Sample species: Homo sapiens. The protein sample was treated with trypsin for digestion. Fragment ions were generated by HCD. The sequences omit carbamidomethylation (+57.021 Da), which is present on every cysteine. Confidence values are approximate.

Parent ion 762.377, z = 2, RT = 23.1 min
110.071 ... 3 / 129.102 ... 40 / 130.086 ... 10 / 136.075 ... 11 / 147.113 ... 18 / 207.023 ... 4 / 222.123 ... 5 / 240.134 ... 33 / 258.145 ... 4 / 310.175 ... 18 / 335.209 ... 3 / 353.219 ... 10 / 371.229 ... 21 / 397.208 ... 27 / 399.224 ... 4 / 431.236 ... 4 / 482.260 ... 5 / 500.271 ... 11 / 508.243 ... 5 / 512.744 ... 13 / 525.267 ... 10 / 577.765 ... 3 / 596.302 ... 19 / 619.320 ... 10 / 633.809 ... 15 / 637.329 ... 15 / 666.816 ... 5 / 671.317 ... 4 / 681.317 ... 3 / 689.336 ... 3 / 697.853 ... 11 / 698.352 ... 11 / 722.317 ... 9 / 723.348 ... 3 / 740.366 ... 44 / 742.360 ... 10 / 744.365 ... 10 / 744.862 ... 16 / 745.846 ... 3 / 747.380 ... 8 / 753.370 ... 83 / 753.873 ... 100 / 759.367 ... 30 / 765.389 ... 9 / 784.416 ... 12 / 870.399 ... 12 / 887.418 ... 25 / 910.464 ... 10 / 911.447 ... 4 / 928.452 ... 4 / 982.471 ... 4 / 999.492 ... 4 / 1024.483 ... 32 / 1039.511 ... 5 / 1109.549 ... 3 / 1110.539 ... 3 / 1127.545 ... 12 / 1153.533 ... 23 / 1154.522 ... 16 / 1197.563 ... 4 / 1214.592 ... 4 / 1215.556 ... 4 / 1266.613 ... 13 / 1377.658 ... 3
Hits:
* EKLEHQYAQSYK (very high)
Modifications: none
Molecular formula: C68H102N18O22
Calculated mass: 1522.7416 Da
Share of listed intensity explained: 79%
Bond coverage: 11 of 11
Protein: Nuclear distribution protein nudE-like 1 (NDEL1, Q9GZM8)
Residues: 81-92
Precursor neutral mass: 1522.739 Da
Labelled peaks:
110.071 ... 3 <Imm-H> / 129.102 ... 40 <y1-H2O> / 130.086 ... 10 <y1-NH3> / 136.075 ... 11 <Imm-Y> / 147.113 ... 18 <y1> / 207.023 ... 4 <unassigned> / 222.123 ... 5 <unassigned> / 240.134 ... 33 <b2-H2O> / 258.145 ... 4 <b2> / 310.175 ... 18 <y2> / 335.209 ... 3 <unassigned> / 353.219 ... 10 <b3-H2O> / 371.229 ... 21 <b3> / 397.208 ... 27 <y3> / 399.224 ... 4 <unassigned> / 431.236 ... 4 <unassigned> / 482.260 ... 5 <b4-H2O> / 500.271 ... 11 <b4> / 508.243 ... 5 <y4-NH3> / 512.744 ... 13 <y8(2+)> / 525.267 ... 10 <y4> / 577.765 ... 3 <unassigned> / 596.302 ... 19 <y5> / 619.320 ... 10 <b5-H2O> / 633.809 ... 15 <y10(2+)> / 637.329 ... 15 <b5> / 666.816 ... 5 <unassigned> / 671.317 ... 4 <unassigned> / 681.317 ... 3 <unassigned> / 689.336 ... 3 <unassigned> / 697.853 ... 11 <y11(2+)> / 698.352 ... 11 <y11(2+)+i> / 722.317 ... 9 <unassigned> / 723.348 ... 3 <unassigned> / 740.366 ... 44 <unassigned> / 742.360 ... 10 <unassigned> / 744.365 ... 10 <unassigned> / 744.862 ... 16 <unassigned> / 745.846 ... 3 <unassigned> / 747.380 ... 8 <b6-H2O> / 753.370 ... 83 <p-H2O(2+)> / 753.873 ... 100 <p-NH3(2+)> / 759.367 ... 30 <y6> / 765.389 ... 9 <b6> / 784.416 ... 12 <unassigned> / 870.399 ... 12 <y7-NH3> / 887.418 ... 25 <y7> / 910.464 ... 10 <unassigned> / 911.447 ... 4 <unassigned> / 928.452 ... 4 <b7> / 982.471 ... 4 <b8-NH3> / 999.492 ... 4 <b8> / 1024.483 ... 32 <y8> / 1039.511 ... 5 <unassigned> / 1109.549 ... 3 <b9-H2O> / 1110.539 ... 3 <unassigned> / 1127.545 ... 12 <b9> / 1153.533 ... 23 <y9> / 1154.522 ... 16 <unassigned> / 1197.563 ... 4 <b10-NH3> / 1214.592 ... 4 <b10> / 1215.556 ... 4 <unassigned> / 1266.613 ... 13 <y10> / 1377.658 ... 3 <b11>